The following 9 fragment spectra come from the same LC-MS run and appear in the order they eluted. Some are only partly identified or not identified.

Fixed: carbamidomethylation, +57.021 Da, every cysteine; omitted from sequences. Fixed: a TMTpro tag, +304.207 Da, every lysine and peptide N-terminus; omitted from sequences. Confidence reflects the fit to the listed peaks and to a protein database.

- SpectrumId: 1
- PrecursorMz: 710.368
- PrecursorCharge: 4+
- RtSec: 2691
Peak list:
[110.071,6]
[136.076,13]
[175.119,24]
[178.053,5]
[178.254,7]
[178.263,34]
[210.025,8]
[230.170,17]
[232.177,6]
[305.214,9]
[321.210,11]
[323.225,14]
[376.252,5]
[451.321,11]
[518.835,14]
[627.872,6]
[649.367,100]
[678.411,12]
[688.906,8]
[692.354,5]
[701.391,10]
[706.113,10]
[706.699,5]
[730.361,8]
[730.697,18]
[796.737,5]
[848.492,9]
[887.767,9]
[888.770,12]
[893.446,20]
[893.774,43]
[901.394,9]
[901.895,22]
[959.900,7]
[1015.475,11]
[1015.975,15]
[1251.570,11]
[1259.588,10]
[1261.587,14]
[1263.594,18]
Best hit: AKIDMSSNNGCMRDPTLYR isolated at M+1 (prob. 85%) or another sequence or form (prob. 15%)
Bonds covered: 5 of 18; Residues whose order the peaks leave open: K2-D4, M5-S6, S7-D14, P15-Y18
Fragment matches:
y1 +R	175.12
y5	649.37
y15^2	901.39
b1 +A	376.25
b4^2 +KID	518.84
b6^2 +MS	627.87
b14^3	730.36
y10-17	1251.57
Y immonium	136.08
intact tag	305.21
b14^3 isotope	730.70
y15^2 isotope	901.90

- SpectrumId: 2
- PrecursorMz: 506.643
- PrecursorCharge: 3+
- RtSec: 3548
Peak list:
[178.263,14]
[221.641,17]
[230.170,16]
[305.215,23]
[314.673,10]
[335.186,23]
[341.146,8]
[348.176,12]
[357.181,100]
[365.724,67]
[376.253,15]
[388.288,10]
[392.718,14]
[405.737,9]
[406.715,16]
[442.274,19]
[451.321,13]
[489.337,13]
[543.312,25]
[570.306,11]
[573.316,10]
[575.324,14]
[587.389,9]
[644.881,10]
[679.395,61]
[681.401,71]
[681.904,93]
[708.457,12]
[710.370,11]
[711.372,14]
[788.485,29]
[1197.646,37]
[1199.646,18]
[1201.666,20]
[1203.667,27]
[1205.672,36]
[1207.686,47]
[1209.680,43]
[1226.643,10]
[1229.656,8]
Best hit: ALIADSGLK and a sodium ion in place of a proton (+21.982 Da), position not fixed by the fragments (prob. 40%) or another sequence or form (prob. 60%)
Fragment matches:
y1 +K	451.32
y4 +SGL	708.46
b1 +A	376.25
b2 +L	489.34
intact tag	305.22

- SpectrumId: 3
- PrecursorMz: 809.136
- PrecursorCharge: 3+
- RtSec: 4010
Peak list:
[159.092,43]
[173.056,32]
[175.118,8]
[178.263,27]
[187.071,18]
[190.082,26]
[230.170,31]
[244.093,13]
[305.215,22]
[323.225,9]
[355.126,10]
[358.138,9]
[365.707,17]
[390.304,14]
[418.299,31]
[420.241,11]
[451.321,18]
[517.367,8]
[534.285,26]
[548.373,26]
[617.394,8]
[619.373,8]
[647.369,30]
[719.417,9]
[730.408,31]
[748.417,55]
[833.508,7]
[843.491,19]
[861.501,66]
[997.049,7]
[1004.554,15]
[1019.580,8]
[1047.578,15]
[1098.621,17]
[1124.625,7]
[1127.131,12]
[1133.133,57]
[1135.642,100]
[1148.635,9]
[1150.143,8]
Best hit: IAQLEEVKQSSMK + a sodium ion in place of a proton (+21.982 Da) (site open) (prob. 20%) or LTSFLSSIQRRYSMK (prob. 10%) or another sequence or form (prob. 70%)
Another sequence also explains some of the peaks.
Fragment matches (best match):
y1 +K	451.32
y12^2	1004.55
b1 +I	418.30
b3 +AQ	617.39
a1	390.30
intact tag	305.22

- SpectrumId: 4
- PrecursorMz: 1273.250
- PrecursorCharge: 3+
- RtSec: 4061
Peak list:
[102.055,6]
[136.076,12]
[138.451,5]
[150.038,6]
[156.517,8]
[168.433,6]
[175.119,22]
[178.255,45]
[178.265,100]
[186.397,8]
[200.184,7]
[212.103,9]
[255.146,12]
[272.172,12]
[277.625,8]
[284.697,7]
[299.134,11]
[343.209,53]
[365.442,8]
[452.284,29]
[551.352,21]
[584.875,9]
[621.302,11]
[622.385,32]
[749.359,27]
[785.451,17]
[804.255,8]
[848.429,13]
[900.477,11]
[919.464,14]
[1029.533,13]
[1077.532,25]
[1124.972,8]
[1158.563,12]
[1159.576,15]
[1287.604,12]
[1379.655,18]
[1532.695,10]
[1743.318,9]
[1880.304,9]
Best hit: FVAYDEEEEDYGPAGPNSYSGSAGTAVGAYDAPR isolated at M+1 (prob. 95%)
Bonds covered: 17 of 33; Residues whose order the peaks leave open: E9-Y19, S20-A23, G24-T25, G28-A29, Y30-D31
Fragment matches:
y1 +R	175.12
y2 +P	272.17
y3 +A	343.21
y5 +YD	621.30
y7 +GA	749.36
y8 +V	848.43
y9 +A	919.46
y11 +GT	1077.53
y15	1379.66
b1 +F	452.28
b2 +V	551.35
b3 +A	622.39
b4 +Y	785.45
b5 +D	900.48
b6 +E	1029.53
b7 +E	1158.56
b8 +E	1287.60
y2-17	255.15
internal-PN	212.10
internal-PNS	299.13
E immonium	102.06
Y immonium	136.08

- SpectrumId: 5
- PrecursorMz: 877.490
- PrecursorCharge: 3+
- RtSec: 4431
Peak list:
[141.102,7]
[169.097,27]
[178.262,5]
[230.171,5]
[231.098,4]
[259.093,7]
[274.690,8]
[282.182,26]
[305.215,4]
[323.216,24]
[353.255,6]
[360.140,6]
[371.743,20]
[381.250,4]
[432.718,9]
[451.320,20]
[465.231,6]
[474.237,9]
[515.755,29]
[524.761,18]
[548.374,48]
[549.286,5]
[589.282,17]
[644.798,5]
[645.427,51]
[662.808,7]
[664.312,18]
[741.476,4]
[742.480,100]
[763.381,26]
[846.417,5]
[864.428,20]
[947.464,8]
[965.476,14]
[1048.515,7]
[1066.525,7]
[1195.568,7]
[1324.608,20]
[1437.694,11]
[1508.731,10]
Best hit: EDDVTTTEELAPALVPPPK (prob. 99%)
Bonds covered: 14 of 18; Residues whose order the peaks leave open: E1-D2, P12-V15
Fragment matches:
y1 +K	451.32
y2 +P	548.37
y2^2	274.69
y3 +P	645.43
y3^2	323.22
y4 +P	742.48
y4^2	371.74
b2 +ED	549.29
b3 +D	664.31
b4 +V	763.38
b5 +T	864.43
b6 +T	965.48
b7 +T	1066.53
b8 +E	1195.57
b9 +E	1324.61
b10 +L	1437.69
b11 +A	1508.73
b5-18	846.42
b6-18	947.46
b7-18	1048.52
internal-AP-28	141.10
internal-AP	169.10
internal-TE	231.10
internal-EE	259.09
internal-LAP	282.18
internal-TEE	360.14
internal-PALV	381.25
intact tag	305.22

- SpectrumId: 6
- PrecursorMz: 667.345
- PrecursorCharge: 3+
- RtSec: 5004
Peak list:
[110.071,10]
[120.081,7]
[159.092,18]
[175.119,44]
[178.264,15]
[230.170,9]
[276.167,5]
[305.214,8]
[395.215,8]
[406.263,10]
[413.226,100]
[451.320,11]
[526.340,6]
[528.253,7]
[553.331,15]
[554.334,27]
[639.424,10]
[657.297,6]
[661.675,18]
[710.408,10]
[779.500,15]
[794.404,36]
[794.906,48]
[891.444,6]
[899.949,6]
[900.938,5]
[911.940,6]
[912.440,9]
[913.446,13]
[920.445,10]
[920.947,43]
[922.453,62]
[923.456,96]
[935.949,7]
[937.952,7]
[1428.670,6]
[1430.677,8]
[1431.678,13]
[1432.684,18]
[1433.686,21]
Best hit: TFLIWINEEDHTR, carrying a sodium ion in place of a proton (+21.982 Da) at an undetermined site (prob. 90%)
Fragment matches:
y1 +R	175.12
y2 +T	276.17
y3 +H	413.23
y4 +D	528.25
y5 +E	657.30
b1 +T	406.26
b2 +F	553.33
b4 +LI	779.50
y3-18	395.22
y11-17	1430.68
prec-17^3	661.68
internal-LIWI	526.34
H immonium	110.07
F immonium	120.08
W immonium	159.09
intact tag	305.21
y11-17 isotope	1431.68
y11-17 2nd isotope	1432.68
y11-17 3rd isotope	1433.69

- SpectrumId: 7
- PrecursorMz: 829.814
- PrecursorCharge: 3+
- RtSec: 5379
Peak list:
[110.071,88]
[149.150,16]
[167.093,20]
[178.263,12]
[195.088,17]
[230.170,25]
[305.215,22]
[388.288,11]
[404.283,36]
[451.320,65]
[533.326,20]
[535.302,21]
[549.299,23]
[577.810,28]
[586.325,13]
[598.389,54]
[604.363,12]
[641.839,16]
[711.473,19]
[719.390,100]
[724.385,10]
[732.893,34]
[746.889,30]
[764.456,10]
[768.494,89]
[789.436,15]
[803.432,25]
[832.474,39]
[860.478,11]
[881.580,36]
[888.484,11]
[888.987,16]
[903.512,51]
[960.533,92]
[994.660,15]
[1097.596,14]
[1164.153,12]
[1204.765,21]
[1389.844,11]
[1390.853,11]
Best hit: VEADLAGHGQ[-17.0265]EVLIGLFK (prob. 30%) or another sequence or form (prob. 70%)
Fragment matches:
y1 +K	451.32
y2 +F	598.39
y3 +L	711.47
y4 +G	768.49
y5 +I	881.58
y6 +L	994.66
b1 +V	404.28
b2 +E	533.33
b3 +A	604.36
b4 +D	719.39
b5 +L	832.47
b6 +A	903.51
b7 +G	960.53
b8 +H	1097.60
b8^2	549.30
b9^2 +G	577.81
y8-18	1204.77
internal-GH-28	167.09
internal-GH	195.09
H immonium	110.07
intact tag	305.22

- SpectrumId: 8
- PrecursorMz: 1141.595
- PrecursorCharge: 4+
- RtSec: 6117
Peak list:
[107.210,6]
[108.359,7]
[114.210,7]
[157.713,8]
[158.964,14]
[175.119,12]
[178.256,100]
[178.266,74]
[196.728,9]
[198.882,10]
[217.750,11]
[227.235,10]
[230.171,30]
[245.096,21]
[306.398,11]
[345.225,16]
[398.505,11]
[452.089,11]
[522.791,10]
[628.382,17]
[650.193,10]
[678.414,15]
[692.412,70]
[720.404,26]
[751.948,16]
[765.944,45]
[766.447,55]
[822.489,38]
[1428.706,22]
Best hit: KIEFEQFLPM[+15.9949]MQAISNNKDQGGYEDFVEGLR isolated at M+1 (prob. 25%) or KIEFEQFLPMM[+15.9949]QAISNNKDQGGYEDFVEGLR isolated at M+1 (prob. 20%) or another sequence or form (prob. 55%)
The site of the modification is ambiguous.
Fragment matches (best match):
y1 +R	175.12
y3 +GL	345.23
y6 +FVE	720.40
b5^2	628.38
b6^2 +Q	692.41
b7^2 +F	765.94
b8^2 +L	822.49
b7^2 isotope	766.45

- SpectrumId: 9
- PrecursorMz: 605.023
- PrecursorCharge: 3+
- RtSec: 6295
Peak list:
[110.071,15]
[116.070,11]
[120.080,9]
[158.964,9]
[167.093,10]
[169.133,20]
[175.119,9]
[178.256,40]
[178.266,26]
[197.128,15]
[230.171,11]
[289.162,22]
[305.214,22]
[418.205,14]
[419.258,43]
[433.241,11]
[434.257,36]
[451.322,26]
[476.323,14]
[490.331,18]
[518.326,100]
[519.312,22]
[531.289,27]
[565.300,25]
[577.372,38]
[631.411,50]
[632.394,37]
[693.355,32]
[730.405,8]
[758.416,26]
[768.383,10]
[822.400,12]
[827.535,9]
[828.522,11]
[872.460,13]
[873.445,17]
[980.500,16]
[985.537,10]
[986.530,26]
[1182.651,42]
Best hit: NVLPVLN[+0.9840]NLLENR (prob. 95%)
Bonds covered: 10 of 12; Residues whose order the peaks leave open: P4-V5, N8-L9
Fragment matches:
y1 +R	175.12
y2 +N	289.16
y3 +E	418.21
y4 +L	531.29
y6 +NL	758.42
y7 +N[+0.9840]	873.45
y8 +L	986.53
y10 +PV	1182.65
b1 +N	419.26
b2 +V	518.33
b3 +L	631.41
b5 +PV	827.54
a2	490.33
internal-PV-28	169.13
internal-PV	197.13
intact tag	305.21

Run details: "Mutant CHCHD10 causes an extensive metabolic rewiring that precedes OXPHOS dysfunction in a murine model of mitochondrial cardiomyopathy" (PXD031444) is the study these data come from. The sample comes from Mus musculus. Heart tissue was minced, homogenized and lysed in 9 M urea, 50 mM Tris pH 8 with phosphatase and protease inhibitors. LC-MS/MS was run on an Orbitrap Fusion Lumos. Recorded for this sample: material: heart. Protease for the digest: trypsin. Setup: Orbitrap Fusion Lumos, HCD.